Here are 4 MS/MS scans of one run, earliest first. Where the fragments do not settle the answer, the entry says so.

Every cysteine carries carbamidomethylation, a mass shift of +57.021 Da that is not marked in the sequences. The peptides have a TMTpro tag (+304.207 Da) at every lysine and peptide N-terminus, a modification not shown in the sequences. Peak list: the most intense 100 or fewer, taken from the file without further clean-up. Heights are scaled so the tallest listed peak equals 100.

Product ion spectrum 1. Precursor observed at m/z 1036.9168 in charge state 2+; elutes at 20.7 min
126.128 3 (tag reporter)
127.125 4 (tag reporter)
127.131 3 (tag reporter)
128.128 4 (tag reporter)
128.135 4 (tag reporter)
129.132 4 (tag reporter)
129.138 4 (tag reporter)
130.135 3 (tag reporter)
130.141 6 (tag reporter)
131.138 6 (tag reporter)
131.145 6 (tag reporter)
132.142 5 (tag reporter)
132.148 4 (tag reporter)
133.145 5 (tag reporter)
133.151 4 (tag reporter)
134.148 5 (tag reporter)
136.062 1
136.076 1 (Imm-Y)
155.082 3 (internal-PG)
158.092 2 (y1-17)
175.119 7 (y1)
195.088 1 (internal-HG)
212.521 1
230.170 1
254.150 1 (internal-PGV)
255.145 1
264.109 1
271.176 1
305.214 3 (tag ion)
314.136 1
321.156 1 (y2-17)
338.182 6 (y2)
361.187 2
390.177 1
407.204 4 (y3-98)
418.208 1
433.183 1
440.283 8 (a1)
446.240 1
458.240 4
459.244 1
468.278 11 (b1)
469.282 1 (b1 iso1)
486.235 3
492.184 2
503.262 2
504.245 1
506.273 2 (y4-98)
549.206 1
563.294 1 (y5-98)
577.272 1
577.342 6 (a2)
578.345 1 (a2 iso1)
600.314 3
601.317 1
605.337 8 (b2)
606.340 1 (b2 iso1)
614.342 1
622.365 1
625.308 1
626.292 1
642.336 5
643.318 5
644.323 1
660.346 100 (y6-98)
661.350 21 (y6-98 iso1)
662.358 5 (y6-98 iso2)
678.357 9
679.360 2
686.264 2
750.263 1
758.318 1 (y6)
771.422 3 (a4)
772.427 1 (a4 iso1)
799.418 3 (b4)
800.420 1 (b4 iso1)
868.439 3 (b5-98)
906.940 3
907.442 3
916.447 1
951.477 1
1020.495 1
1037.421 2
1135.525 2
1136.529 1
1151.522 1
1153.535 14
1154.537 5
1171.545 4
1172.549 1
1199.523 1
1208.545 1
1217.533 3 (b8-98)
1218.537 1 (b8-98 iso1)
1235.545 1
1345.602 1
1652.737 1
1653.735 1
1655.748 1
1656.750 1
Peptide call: YHGHS[Phospho]M[Oxidation]SDPGVS[Phospho]YR (confidence 80%) / YHGHSM[Oxidation]S[Phospho]DPGVS[Phospho]YR (confidence 20%)
Species: Mus musculus

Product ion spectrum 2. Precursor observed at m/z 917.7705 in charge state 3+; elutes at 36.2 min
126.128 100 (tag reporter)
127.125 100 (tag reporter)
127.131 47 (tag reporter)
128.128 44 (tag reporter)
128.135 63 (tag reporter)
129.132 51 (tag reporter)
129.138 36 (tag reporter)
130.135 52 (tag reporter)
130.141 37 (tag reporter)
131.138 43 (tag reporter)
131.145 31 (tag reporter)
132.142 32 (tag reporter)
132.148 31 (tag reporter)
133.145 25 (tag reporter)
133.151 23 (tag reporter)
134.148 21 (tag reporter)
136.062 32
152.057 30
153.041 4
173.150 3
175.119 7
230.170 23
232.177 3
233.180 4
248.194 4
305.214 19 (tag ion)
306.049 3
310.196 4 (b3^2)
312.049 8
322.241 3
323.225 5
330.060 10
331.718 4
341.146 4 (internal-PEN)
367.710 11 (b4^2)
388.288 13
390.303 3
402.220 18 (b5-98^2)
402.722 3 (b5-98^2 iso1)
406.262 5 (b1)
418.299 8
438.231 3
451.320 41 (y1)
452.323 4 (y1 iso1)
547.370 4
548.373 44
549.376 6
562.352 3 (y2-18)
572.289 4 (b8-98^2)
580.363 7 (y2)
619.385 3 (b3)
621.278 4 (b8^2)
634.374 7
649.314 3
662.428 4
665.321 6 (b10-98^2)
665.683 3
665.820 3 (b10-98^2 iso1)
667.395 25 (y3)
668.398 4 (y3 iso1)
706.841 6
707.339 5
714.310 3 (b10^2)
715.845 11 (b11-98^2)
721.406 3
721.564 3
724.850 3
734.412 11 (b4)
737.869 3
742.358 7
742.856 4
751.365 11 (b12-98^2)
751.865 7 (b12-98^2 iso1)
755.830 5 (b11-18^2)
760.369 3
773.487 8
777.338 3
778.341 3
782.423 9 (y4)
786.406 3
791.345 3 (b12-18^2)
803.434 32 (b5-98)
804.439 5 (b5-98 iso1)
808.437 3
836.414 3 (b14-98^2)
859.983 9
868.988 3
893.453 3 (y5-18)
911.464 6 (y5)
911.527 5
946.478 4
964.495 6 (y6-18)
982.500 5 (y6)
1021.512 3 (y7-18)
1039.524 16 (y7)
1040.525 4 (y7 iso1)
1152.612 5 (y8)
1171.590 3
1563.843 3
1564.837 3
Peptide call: TGRDS[Phospho]PENGETAIGAEDSEK (confidence 99%)
Intensity explained: 76%; Cleavages seen: 13 of 19; Species: Mus musculus

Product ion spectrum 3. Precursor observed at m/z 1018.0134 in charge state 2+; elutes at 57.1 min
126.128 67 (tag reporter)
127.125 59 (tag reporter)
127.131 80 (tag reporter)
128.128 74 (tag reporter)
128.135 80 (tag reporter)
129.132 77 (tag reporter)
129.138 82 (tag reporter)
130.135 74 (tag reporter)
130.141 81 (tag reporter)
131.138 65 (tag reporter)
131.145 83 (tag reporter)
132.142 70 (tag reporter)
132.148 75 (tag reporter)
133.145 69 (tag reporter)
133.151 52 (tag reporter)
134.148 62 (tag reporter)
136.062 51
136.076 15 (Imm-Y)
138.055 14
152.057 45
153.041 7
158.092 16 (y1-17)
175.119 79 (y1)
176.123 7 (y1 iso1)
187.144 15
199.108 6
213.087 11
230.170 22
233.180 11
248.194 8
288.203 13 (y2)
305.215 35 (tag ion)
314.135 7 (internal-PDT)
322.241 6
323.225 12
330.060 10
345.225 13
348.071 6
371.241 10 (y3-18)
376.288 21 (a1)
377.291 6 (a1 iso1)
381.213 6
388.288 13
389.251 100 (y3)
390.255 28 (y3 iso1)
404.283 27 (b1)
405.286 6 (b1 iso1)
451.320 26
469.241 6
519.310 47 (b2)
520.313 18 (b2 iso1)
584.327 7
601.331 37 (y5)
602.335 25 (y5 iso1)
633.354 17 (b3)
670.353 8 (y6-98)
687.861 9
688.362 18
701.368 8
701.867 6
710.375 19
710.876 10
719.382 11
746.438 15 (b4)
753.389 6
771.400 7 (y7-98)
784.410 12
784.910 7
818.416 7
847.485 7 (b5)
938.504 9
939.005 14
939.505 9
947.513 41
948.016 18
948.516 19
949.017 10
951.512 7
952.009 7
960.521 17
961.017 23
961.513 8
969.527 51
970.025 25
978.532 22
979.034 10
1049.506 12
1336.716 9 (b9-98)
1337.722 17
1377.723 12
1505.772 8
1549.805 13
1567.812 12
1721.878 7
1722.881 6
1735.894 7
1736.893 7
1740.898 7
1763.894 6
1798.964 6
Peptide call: VDNLTYRTS[Phospho]PDTLR (confidence 85%) / VDNLTYRT[Phospho]SPDTLR (confidence 15%)
Intensity explained: 68%; Cleavages seen: 9 of 13; Species: Mus musculus

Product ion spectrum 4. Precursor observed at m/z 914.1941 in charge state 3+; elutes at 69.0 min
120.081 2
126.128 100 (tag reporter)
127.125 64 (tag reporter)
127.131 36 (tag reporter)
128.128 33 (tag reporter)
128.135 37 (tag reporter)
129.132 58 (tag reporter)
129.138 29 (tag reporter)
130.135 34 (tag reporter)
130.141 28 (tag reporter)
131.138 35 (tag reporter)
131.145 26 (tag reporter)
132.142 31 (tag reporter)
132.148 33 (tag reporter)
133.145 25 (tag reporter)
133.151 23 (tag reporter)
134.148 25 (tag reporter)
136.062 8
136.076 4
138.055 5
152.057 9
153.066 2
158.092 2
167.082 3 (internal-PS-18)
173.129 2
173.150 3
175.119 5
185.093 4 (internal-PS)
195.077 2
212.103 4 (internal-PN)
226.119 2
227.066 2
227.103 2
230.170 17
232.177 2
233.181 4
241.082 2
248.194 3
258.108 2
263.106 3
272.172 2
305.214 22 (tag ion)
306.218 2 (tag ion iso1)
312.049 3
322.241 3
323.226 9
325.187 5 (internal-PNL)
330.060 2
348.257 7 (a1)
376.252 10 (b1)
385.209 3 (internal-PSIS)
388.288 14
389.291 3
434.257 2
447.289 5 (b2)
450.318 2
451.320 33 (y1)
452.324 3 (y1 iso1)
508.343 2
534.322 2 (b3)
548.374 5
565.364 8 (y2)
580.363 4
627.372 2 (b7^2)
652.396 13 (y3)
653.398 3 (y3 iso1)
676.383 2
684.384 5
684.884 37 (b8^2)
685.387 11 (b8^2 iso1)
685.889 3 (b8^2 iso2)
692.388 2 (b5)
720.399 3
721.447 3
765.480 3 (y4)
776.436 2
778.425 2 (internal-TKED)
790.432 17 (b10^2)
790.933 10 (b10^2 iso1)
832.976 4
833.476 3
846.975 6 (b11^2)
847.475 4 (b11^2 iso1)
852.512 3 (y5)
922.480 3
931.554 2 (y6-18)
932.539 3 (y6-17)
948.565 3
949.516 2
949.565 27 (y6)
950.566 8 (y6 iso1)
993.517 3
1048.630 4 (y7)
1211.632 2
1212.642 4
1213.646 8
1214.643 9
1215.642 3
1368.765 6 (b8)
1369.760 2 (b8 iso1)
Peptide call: AASGTKEDPNLVPSISNK (confidence 99%)
Intensity explained: 82%; Cleavages seen: 14 of 17

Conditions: The specimen is from Mus musculus. The protease here was trypsin. Instrument used: Q Exactive HF. Fragmentation used: HCD.